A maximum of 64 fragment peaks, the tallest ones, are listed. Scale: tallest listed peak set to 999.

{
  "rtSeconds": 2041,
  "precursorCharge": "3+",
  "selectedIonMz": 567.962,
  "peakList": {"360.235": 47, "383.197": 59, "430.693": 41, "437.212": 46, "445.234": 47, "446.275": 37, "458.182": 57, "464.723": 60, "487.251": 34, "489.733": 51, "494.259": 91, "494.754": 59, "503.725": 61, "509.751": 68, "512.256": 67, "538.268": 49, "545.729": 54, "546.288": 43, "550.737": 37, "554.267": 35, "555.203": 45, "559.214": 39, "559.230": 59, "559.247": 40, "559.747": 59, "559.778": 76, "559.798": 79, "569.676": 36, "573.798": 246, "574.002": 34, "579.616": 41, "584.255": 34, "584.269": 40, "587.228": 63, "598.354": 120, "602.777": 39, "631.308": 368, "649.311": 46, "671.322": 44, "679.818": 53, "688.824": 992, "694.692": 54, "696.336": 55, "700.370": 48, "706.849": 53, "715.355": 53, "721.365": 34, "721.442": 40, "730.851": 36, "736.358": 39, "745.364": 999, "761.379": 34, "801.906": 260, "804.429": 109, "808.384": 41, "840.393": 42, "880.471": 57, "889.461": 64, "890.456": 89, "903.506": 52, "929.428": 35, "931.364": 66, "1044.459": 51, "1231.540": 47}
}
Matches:
#1 VLIDDGGEVSRDWLK [almost certain, 99%]
Mods: none
Intensity explained: 54%
Interpreted peaks: y13(2+) 745.36 | y12(2+) 688.82 | y11(2+) 631.31 | y14(2+) 801.91 | y10(2+) 573.80 | y6 804.43 | y12-H2O(2+) 679.82 | y7 903.51 | y5-NH3 700.37 | y13-H2O(2+) 736.36 | y3 446.28

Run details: Source species: Flavobacterium sp. F52. Recorded for this sample: strain: DSM2064 (UW101); material: whole cells; medium: minimal A medium with glucose. The enzyme used for digestion was trypsin. Which instrument? Orbitrap Fusion.